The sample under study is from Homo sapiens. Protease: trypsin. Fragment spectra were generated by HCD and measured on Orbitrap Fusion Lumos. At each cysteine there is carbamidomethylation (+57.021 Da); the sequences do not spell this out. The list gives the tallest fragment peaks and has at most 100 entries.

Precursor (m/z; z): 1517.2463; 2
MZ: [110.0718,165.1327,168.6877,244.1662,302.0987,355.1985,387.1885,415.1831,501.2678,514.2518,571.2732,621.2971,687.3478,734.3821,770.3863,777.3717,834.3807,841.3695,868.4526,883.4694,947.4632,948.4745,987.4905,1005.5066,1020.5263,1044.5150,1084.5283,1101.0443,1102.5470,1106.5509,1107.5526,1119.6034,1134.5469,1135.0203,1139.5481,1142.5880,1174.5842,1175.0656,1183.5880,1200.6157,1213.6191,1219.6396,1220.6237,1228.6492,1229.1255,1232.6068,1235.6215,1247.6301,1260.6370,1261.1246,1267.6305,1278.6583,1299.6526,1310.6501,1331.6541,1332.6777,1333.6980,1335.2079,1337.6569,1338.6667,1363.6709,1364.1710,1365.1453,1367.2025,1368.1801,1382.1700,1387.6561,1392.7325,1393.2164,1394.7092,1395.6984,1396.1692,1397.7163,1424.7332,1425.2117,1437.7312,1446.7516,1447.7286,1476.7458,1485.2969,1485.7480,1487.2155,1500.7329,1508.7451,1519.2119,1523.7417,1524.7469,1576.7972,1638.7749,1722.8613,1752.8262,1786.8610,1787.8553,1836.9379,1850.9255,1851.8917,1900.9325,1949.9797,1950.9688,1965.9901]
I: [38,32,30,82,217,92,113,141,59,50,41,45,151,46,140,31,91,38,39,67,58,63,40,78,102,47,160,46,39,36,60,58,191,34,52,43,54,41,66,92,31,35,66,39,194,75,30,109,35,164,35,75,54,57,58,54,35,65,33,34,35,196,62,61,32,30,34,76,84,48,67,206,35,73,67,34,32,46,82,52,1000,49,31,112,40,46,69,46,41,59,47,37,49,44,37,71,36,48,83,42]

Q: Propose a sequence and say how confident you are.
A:
1) ADDIVGPVTHEIFENNVVHLM[Oxidation]WQEPK, probability 99%

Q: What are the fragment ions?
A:
244.1662	y2
501.2678	y4
687.3478	y5
834.3807	y6
947.4632	y7
1084.5283	y8
1183.5880	y9
1786.8610	y14
302.0987	b3
415.1831	b4
514.2518	b5
571.2732	b6
1005.5066	b10
1134.5469	b11
1247.6301	b12
1394.7092	b13
1523.7417	b14
1949.9797	b18
355.1985	y3-H2O
770.3863	y6-CH4SO
883.4694	y7-CH4SO
1020.5263	y8-CH4SO
1119.6034	y9-CH4SO
1446.7516	y12-CH4SO
1722.8613	y14-CH4SO
1174.5842	y19-H2O^2
1175.0656	y19-NH3^2
987.4905	b10-H2O
387.1885	a4
1106.5509	a11
1219.6396	a12
1508.7451	prec-NH3^2
110.0718	immonium H
948.4745	y7 iso1
1524.7469	b14 iso1
1787.8553	y14 iso1
1950.9688	b18 iso1

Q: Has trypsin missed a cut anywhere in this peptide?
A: Zero.

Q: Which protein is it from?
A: Insulin receptor (INSR, P06213), residues 850 to 875.

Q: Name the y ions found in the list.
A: y2, y4, y5, y6, y7, y8, y9 and y14.